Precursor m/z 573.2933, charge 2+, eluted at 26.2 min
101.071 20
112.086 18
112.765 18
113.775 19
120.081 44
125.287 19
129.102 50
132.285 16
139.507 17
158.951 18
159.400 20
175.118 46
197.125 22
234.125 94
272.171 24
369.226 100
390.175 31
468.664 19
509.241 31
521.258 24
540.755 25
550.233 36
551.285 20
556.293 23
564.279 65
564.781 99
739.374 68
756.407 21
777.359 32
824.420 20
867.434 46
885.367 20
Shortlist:
- NFQGSSRPPR: 65%
Measured neutral mass: 1144.572 Da
Interpreted peaks:
369.226,y3
564.781,precursor-NH3^2+
234.125,a2
739.374,y7-NH3
175.118,y1
867.434,y8-NH3
120.081,imm(F)
777.359,b7
390.175,b3
272.171,y2
756.407,y7
101.071,imm(Q)
112.086,imm(R-NH3)

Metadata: The protein sample was treated with trypsin for digestion. Fragmentation type: HCD.